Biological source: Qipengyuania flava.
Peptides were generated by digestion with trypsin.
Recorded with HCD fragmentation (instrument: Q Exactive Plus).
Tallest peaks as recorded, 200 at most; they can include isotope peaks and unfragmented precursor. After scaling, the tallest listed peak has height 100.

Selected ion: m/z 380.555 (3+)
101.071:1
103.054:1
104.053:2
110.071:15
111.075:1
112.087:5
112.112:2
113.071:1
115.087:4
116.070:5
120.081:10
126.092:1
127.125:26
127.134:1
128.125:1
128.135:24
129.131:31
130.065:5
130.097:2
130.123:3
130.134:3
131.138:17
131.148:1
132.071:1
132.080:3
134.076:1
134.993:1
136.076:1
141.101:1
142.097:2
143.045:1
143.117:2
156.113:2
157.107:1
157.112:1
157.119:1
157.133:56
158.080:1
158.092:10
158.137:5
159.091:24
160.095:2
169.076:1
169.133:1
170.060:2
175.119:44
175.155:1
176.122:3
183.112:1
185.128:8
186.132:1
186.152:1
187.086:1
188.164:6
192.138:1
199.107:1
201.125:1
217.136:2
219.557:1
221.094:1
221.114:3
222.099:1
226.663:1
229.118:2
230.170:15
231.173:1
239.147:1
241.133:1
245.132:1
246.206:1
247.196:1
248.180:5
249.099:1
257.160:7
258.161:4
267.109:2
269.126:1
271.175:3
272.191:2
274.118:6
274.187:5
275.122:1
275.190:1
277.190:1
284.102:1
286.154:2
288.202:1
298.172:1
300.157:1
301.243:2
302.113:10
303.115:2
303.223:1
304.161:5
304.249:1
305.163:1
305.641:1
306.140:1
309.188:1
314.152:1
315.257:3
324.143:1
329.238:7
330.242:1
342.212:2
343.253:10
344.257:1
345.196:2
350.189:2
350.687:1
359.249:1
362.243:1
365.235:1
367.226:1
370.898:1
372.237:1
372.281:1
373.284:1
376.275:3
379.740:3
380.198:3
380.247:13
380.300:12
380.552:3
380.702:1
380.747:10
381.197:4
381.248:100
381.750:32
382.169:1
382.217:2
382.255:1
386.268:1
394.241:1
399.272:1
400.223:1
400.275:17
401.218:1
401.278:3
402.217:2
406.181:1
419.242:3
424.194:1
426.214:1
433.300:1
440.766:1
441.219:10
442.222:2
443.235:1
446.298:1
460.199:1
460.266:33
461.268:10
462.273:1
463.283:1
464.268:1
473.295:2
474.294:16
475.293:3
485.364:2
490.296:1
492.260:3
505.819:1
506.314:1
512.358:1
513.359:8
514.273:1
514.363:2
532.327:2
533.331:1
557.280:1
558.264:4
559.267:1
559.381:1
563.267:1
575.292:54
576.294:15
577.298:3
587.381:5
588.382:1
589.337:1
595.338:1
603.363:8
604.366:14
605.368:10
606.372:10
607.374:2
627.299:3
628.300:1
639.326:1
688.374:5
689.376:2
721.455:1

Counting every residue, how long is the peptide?
The peptide has 7 residues.

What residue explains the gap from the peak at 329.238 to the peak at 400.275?
Taking the difference yields 71.037, in agreement with alanine (A), residue mass 71.037.

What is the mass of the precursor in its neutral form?
1138.643 Da, the result of (m/z minus 1.00728) times 3.

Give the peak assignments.
175.119 = y1, 304.161 = y2, 441.219 = y3, 221.114 = y3^2, 627.299 = y4, 314.152 = y4^2, 329.238 = b1, 400.275 = b2, 513.359 = b3, 157.107 = y1-H2O, 158.092 = y1-NH3, 286.154 = y2-H2O, 424.194 = y3-NH3, 305.641 = y4-NH3^2, 301.243 = a1, 372.281 = a2, 485.364 = a3, 380.552 = parent^3, 110.071 = imm. H, 112.087 = imm. R-NH3, 159.091 = imm. W, 230.170 = intact tag, 127.125 = reporter ion, 127.134 = reporter ion, 128.125 = reporter ion, 128.135 = reporter ion, 129.131 = reporter ion, 130.134 = reporter ion, 131.138 = reporter ion, 131.148 = reporter ion, 111.075 = imm. H M+1, 160.095 = imm. W M+1, 176.122 = y1 M+1, 231.173 = intact tag M+1, 305.163 = y2 M+1, 306.140 = y4-NH3^2 M+1, 330.242 = b1 M+1, 401.278 = b2 M+1, 442.222 = y3 M+1, 514.363 = b3 M+1, 628.300 = y4 M+1

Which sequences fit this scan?
[TMT6plex]-VALWHER
Est. probability: 98%
Not ruled out: none found

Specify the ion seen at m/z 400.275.
The ion b2 gives the peak at m/z 400.275; it corresponds to the first 2 residues (VA), charge 1+.